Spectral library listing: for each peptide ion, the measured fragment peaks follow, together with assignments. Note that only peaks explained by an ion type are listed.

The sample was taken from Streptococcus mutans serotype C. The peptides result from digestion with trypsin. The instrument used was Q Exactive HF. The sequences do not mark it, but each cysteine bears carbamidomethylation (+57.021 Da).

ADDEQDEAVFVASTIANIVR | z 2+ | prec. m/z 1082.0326
175.119	128	y_1
302.098	93	b_3
355.124	41	int(DEQ-18)
373.135	102	int(DEQ)
431.141	96	b_4
501.314	82	y_4
572.350	144	y_5
685.435	42	y_6
785.253	37	b_7-18
786.481	49	y_7
803.260	42	b_7
873.515	244	y_8
874.304	108	b_8
944.553	614	y_9
1043.620	401	y_10
1173.669	509	y_11-17
1190.687	999	y_11
1289.755	415	y_12
1489.826	95	y_14
1604.848	178	y_15
Reliability: 99%

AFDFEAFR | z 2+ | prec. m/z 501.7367
84.045	284	immonium E-18
88.040	85	immonium D
102.055	116	immonium E
120.081	999	immonium F
158.092	32	y_1-17
175.119	279	y_1
191.118	619	a_2
219.112	149	b_2
305.160	28	y_2-17
334.138	77	b_3
392.146	30	int(DFE)
393.222	157	y_3
522.266	130	y_4
669.334	283	y_5
784.363	449	y_6
Reliability: 99%